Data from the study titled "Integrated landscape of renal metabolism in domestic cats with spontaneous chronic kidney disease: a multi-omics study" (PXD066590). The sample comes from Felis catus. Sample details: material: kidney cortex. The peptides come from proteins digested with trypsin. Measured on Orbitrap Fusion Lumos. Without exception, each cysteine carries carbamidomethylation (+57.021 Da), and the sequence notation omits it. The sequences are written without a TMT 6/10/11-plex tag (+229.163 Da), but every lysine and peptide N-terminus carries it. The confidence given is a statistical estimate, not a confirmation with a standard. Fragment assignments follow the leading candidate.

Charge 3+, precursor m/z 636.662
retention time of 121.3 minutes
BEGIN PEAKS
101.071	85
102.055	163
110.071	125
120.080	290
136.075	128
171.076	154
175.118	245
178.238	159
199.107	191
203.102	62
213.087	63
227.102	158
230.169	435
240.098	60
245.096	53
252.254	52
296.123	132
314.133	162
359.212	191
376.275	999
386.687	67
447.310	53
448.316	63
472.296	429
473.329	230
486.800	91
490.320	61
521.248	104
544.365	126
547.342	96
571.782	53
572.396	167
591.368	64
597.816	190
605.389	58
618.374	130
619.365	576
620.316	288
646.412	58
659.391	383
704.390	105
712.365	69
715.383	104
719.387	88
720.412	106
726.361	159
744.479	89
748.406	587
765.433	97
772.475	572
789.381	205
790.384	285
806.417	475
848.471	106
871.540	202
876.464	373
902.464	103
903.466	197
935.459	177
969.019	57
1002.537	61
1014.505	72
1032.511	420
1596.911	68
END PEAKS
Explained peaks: 175.118 (y1 +R); 521.248 (y4 +NTM); 620.316 (y5 +V); 719.387 (y6 +V); 806.417 (y7 +S); 935.459 (y8 +E); 1032.511 (y9 +P); 359.212 (b1 +E); 472.296 (b2 +I); 619.365 (b3 +F); 748.406 (b4 +E); 876.464 (b5 +Q); 1014.505 (y9-H2O); 571.782 (y10-H2O^2); 591.368 (a3); 720.412 (a4); 848.471 (a5); 296.123 (internal PES-H2O); 314.133 (internal PES); 101.071 (Q immonium); 102.055 (E immonium); 120.080 (F immonium); 230.169 (cleaved tag)
Likeliest peptide: EIFEQPESVVNTMR
How sure: 0.99
Competing matches: none close
Modified residues: only the fixed ones; Calculated monoisotopic mass: 1906.9662 Da; Source protein: glutamine--fructose-6-phosphate transaminase (isomerizing) (GFPT1, A0ABI7ZBA2); Taxon: Felis catus; Observed mass: 1906.964 Da; Order not fixed by the main ion series: N11-M13